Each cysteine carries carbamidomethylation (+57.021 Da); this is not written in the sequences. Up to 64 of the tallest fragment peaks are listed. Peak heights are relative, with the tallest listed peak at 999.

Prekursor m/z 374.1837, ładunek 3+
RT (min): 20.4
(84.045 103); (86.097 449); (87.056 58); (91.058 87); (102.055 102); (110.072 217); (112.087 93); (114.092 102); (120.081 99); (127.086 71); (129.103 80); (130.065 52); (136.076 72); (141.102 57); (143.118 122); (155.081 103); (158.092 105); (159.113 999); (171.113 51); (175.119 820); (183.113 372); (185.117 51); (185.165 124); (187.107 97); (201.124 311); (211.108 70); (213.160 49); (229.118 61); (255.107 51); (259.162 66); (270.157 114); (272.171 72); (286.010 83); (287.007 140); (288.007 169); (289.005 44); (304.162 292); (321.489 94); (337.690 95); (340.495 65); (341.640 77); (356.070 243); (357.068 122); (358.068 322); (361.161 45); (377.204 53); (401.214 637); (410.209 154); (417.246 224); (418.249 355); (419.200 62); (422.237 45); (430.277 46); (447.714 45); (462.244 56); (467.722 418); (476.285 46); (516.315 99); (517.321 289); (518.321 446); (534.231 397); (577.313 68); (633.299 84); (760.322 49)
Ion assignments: 84.045: Imm-E-H2O, 102.055: Imm-E, 112.087: Imm-R-NH3, 120.081: Imm-F, 158.092: y1-NH3+, 159.113: a2+, 175.119: y1+, 187.107: b2+, 304.162: y2+, 401.214: y3+, 410.209: y6++, 419.200: int. DRF, 467.722: y7++, 534.231: int. DRFD
First choice: SVDRFDPER (firm)
PTMs: none
Chemical formula: C47H73N15O17
Theoretical neutral mass: 1119.5309 Da
Precursor error: -1.4 ppm
Intensity explained: 41%
Backbone bonds with an ion: 5 of 8
Protein match: SigH putative RNA polymerase sigma factor (sigH, Q0RD56)
Position in protein: 114-122
Protein's organism: Frankia alni

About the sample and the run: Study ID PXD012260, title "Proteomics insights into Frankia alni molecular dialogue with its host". Organism(s): Frankia alni ACN14a. Sample details: strain: ACN14a. Cleaved with trypsin. Instrument: Q Exactive.